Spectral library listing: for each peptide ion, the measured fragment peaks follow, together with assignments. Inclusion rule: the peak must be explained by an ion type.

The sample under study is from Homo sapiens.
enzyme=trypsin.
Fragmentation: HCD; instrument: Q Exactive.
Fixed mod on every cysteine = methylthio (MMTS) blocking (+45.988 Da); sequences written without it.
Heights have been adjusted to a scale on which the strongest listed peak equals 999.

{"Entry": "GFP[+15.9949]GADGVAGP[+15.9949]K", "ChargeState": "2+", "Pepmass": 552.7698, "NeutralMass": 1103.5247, "MZ": [84.081, 120.081, 129.103, 130.086, 143.081, 147.113, 157.097, 171.076, 177.102, 205.097, 242.113, 242.150, 260.160, 299.171, 317.182, 357.140, 388.219, 450.724, 513.230, 544.307, 659.334, 730.374, 787.396, 900.445], "abundance": [113, 960, 234, 43, 653, 132, 37, 944, 999, 106, 433, 266, 208, 51, 295, 128, 391, 453, 58, 268, 487, 253, 440, 43], "assignment": ["imm K-17", "imm F", "y1-18", "y1-17", "internal P[+15.9949]G-28", "y1", "internal GV", "internal P[+15.9949]G", "a2", "b2", "internal P[+15.9949]GA", "y2-18", "y2", "y3-18", "y3", "internal P[+15.9949]GAD", "y4", "y10^2", "internal P[+15.9949]GADGV", "y6", "y7", "y8", "y9", "y10"]}
Reliability: 0.90